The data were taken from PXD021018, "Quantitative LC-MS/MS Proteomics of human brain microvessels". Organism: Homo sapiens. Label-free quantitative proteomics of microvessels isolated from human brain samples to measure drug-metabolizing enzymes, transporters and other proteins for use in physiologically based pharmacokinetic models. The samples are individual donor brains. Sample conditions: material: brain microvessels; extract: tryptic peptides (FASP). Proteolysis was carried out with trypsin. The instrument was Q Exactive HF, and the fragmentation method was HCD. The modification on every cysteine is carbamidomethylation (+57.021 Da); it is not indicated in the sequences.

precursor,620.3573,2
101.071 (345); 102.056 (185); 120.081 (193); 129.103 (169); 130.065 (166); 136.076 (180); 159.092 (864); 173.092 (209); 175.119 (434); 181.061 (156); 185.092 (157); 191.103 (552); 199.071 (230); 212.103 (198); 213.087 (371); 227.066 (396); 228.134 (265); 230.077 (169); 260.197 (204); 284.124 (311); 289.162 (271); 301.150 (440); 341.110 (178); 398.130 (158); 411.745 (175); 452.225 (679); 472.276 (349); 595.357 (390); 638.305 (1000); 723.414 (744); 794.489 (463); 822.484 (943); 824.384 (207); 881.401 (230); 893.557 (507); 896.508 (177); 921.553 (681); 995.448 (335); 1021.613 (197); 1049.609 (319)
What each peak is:
m/z 191.103: y(2)
m/z 595.357: b(5)
m/z 723.414: b(6)
m/z 822.484: b(7)
m/z 411.745: b(7) 2+
m/z 921.553: b(8)
m/z 1049.609: b(9)
m/z 173.092: y(2)-H2O
m/z 301.150: y(3)-H2O
m/z 794.489: a(7)
m/z 893.557: a(8)
m/z 1021.613: a(9)
m/z 101.071: imm. Q
Best candidate: RPLIDQVVQTA
Probability correct: 0.99
Molecular formula: C54H94N16O17 | Calculated mass: 1238.6983 Da | Precursor mass error: +1.4 ppm | Matched intensity: 42% | Backbone bonds with an ion: 5 of 10 | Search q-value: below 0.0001 | Source protein: Clathrin heavy chain 1 (CLTC, Q00610) | Location: 968-978 | Peptide ends: one end was not made by the enzyme | Order not fixed by the main ion series: R1-D5, T10-A11